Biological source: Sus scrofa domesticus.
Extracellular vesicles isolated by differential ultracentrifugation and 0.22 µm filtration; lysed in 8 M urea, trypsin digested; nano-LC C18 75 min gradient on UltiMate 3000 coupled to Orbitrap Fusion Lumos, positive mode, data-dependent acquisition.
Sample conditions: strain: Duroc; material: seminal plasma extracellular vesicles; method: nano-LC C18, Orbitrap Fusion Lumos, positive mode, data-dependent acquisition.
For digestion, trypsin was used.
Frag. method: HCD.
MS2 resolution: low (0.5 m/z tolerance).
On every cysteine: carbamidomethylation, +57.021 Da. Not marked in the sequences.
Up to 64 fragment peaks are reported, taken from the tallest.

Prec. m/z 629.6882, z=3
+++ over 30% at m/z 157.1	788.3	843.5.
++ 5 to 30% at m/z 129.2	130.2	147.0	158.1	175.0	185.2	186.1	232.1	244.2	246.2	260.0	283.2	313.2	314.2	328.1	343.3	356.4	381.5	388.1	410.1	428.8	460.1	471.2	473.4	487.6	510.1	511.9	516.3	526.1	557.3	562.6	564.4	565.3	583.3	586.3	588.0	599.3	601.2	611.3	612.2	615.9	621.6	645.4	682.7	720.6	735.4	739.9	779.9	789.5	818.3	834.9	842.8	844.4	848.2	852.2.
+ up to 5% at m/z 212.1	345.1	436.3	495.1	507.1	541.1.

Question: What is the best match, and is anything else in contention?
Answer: AIQPNTTGKQLFDQVVK (90%)

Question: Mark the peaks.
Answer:
129.2 y1-H2O
147.0 y1
157.1 a2
185.2 b2
246.2 y2
313.2 b3
345.1 y3
388.1 y10^3
410.1 b4
473.4 y4
682.7 y12^2
735.4 y6
788.3 y14^2
852.2 y15^2

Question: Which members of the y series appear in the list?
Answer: y1, y2, y3, y4, y6, y10, y12, y14 and y15.

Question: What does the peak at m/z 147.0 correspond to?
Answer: mz=147.0; ion=y1; description=the last residue (K), charge 1+

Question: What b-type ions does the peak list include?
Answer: b2, b3 and b4.